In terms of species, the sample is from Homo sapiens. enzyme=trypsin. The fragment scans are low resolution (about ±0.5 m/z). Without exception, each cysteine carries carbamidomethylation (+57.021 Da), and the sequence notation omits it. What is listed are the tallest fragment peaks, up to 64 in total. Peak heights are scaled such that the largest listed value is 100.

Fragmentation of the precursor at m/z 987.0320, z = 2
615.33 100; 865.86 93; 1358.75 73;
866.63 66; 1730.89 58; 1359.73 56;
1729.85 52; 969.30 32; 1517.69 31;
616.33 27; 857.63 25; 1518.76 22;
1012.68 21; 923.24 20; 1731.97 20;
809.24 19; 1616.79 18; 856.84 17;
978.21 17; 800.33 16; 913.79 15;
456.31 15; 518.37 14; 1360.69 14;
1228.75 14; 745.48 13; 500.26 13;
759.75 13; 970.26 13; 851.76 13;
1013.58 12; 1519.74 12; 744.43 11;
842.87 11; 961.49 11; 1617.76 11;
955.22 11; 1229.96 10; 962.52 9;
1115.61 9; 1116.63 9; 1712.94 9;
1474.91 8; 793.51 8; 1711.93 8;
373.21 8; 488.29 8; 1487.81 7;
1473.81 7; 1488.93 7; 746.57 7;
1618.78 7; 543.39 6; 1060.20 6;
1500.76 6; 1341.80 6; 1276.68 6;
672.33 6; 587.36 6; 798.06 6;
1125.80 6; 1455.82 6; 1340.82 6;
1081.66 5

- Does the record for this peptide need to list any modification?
  The answer is no.

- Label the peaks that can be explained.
  y4 = 456.31, y7 = 745.48, y9 = 961.49, y13 = 1358.75, y14 = 1473.81, y16 = 1730.89, b4 = 500.26, b5 = 615.33, b6 = 672.33, b7 = 800.33, b9 = 1012.68, b11 = 1228.75, b14 = 1517.69, b15 = 1616.79, b16 = 1729.85, y13-H2O = 1340.82, y13-NH3 = 1341.80, y14-H2O = 1455.82, b10-H2O = 1081.66, b14-NH3 = 1500.76, b16-H2O = 1711.93, y16++ or b16++ = 865.86, precursor-H2O++ = 978.21, b5 iso1 = 616.33, y7 iso1 = 746.57, b9 iso1 = 1013.58, y13 iso1 = 1359.73, b14 iso1 = 1518.76, b15 iso1 = 1617.76, y16 iso1 = 1731.97

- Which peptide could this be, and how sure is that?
  IETRDGKLVSESSDVLPK
Est. probability: 99%

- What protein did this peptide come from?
  Keratin, type II cytoskeletal 8 (KRT8, P05787), residues 466 to 483.